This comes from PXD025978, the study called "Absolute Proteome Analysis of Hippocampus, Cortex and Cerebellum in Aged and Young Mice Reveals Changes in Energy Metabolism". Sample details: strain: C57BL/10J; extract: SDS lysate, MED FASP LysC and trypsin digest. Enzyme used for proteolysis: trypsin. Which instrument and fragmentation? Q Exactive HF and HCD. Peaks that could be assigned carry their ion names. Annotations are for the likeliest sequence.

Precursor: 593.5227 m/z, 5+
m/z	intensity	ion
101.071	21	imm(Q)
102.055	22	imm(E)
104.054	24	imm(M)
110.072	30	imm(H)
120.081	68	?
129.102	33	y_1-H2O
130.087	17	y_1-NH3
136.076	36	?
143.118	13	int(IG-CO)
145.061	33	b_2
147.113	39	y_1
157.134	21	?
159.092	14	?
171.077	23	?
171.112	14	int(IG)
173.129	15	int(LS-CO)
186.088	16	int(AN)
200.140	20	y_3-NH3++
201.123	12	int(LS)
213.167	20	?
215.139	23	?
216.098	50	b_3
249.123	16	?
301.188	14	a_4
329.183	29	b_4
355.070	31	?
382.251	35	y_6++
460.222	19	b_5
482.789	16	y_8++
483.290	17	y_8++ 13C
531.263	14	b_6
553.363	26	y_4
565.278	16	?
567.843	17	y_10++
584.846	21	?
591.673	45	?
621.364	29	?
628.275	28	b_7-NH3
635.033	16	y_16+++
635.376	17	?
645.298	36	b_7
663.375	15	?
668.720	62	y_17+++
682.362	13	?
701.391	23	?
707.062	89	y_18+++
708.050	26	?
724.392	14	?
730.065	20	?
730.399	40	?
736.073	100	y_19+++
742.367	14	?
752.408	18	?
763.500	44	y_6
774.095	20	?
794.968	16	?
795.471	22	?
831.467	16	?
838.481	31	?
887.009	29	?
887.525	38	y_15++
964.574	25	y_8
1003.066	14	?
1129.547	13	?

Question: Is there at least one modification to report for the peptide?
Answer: No modifications to list.

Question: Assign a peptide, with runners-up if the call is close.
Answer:
  SGAIMANLSDTEIQREIGISNPLHRLK | 99%